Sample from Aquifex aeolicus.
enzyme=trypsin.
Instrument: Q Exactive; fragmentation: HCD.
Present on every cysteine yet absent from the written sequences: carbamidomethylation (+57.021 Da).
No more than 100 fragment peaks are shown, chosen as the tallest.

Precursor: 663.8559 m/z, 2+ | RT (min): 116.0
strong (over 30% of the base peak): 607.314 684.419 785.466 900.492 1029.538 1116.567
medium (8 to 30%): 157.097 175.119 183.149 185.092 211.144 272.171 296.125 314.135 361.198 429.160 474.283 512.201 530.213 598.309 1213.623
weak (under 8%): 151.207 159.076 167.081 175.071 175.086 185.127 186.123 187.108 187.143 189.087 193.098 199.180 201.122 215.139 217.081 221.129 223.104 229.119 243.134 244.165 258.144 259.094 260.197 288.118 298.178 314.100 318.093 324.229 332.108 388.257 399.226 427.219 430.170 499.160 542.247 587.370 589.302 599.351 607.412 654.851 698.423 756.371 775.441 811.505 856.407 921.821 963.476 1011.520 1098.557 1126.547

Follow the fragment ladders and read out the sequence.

Taking the precursor at m/z 663.8559 with its charge of 2+, we get a neutral mass of 1325.697 Da.

Starting from water plus a proton (19.018), the y series reads from the C-terminus:
y1 175.119: +156.101 = R
y2 361.198: +186.079 = W
y3 474.283: +113.085 = L/I
y4 587.370: +113.087 = L/I
y5 684.419: +97.049 = P
y6 785.466: +101.047 = T
y7 900.492: +115.026 = D
y8 1029.538: +129.046 = E
y9 1116.567: +87.029 = S
y10 1213.623: +97.056 = P
Between the last y ion and the whole peptide (MH+): 113.08 = L/I

b series from the N-terminal end, starting value H+ (1.007):
b2 211.144: +210.137 = a mass that would fit L/I + P
b3 298.178: +87.034 = S
b4 427.219: +129.041 = E
b5 542.247: +115.028 = D

This spectrum was matched to LPSEDTPIIWR, which has a computed mass of 1325.698 Da. The mass differences alone cannot distinguish L from I.

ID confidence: 99%
Ion assignments:
| m/z | ion |
|---|---|
| 1116.567 | y9 |
| 607.314 | y10++ |
| 684.419 | y5 |
| 785.466 | y6 |
| 900.492 | y7 |
| 1029.538 | y8 |
| 183.149 | a2 |
| 211.144 | b2 |
| 1213.623 | y10 |
| 185.092 | int. PS |
| 429.160 | int. PSED |
| 175.119 | y1 |
| 598.309 | y10-H2O++ |
| 157.097 | int. PS-CO |
| 361.198 | y2 |
| 296.125 | int. PSE-H2O |
| 314.135 | int. PSE |
| 530.213 | int. PSEDT |
| 474.283 | y3 |
| 1098.557 | y9-H2O |
| 217.081 | int. SE |
| 298.178 | b3 |
| 587.370 | y4 |
| 167.081 | int. PS-H2O |
| 189.087 | int. SE-CO |
| 542.247 | b5 |
| 427.219 | b4 |
| 332.108 | int. SED |
| 654.851 | precursor-H2O++ |
| 1011.520 | y8-H2O |
| 314.100 | int. SED-H2O |
| 399.226 | a4 |
| 324.229 | int. PII |